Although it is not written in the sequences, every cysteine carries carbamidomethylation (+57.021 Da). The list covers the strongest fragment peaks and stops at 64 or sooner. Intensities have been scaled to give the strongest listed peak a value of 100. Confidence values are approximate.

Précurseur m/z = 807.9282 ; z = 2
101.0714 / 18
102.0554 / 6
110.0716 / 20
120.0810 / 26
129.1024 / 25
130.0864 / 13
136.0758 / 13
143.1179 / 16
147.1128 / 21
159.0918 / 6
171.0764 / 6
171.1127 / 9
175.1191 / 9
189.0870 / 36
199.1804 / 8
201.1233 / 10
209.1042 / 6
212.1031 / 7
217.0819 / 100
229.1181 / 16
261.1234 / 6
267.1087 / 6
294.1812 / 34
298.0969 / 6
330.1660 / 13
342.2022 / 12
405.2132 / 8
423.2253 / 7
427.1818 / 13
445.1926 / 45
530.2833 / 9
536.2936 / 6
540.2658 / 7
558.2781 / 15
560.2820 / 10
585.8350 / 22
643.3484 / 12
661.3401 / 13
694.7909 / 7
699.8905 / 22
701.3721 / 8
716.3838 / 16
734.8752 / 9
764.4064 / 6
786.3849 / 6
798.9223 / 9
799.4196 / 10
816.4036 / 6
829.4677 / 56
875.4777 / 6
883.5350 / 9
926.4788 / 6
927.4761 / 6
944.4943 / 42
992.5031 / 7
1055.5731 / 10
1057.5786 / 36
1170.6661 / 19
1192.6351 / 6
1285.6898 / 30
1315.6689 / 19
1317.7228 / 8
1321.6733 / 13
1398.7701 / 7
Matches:
1. SEIDLLDIRHEFK | 0.99
Chemical formula: C72H115N19O23
Precursor mass error: +0.3 ppm
Share of listed intensity explained: 82%
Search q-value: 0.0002
Protein: Annexin A3 (Anxa3, O35639)
Protein positions: 280-292
Interpreted peaks:
147.1128 → y1 +K
294.1812 → y2 +F
423.2253 → y3 +E
560.2820 → y4 +H
716.3838 → y5 +R
829.4677 → y6 +I
944.4943 → y7 +D
1057.5786 → y8 +L
1170.6661 → y9 +L
585.8350 → y9^2+
1285.6898 → y10 +D
643.3484 → y10^2+
1398.7701 → y11 +I
699.8905 → y11^2+
764.4064 → y12^2+ +E
217.0819 → b2 +SE
330.1660 → b3 +I
445.1926 → b4 +D
558.2781 → b5 +L
786.3849 → b7 +LD
1055.5731 → b9 +IR
1192.6351 → b10 +H
1321.6733 → b11 +E
661.3401 → b11^2+
734.8752 → b12^2+ +F
129.1024 → y1-18
130.0864 → y1-17
405.2132 → y3-18
926.4788 → y7-18
927.4761 → y7-17
427.1818 → b4-18
540.2658 → b5-18
189.0870 → a2
530.2833 → a5
798.9223 → p-18^2+
799.4196 → p-17^2+
201.1233 → int(ID-28)
229.1181 → int(ID)
267.1087 → int(HE)
342.2022 → int(IDL)
536.2936 → int(IRHE)
102.0554 → immonium E
110.0716 → immonium H
120.0810 → immonium F

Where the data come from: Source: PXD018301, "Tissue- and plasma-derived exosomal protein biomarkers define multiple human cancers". Species in the dataset: Homo sapiens and Mus musculus. Conditions of this sample: strain: 4T1 (breast cancer cell line); material: exosomes from cell culture supernatant; extract: sequential ultracentrifugation, tryptic digest. Digestion protease: trypsin. Which fragmentation method? HCD.